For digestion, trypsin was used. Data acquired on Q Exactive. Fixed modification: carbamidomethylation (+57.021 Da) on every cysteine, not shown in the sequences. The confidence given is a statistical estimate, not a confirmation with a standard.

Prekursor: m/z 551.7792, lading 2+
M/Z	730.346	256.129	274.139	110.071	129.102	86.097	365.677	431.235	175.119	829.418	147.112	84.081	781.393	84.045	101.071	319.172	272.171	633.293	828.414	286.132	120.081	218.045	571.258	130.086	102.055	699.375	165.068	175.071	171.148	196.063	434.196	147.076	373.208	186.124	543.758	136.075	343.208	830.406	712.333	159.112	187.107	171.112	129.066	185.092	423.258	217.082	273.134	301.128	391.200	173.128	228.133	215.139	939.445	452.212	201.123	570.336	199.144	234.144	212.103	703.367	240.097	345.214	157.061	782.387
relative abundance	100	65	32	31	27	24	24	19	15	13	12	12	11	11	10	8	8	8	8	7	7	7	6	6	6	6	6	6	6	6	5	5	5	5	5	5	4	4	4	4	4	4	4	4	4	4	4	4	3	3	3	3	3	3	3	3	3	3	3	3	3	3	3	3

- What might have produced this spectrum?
  1) SSVVPSDGQAR: 99%

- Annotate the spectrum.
  84.045  imm Q-NH3
101.071  imm Q
147.076  a2
157.061  b2-H2O
159.112  internal SV-CO
171.148  internal VV-CO
175.071  b2
175.119  y1
185.092  internal PS
187.107  internal SV
199.144  internal VV
256.129  b3-H2O
274.139  b3
345.214  a4
365.677  y7++
373.208  b4
431.235  y4
633.293  y6
712.333  y7-H2O
730.346  y7
829.418  y8
Another precursor seems to contribute: M(ox)QEENLAPR [z=2] - y2 272.171, y3 343.208, y5 570.336, y6 699.375, y7 828.414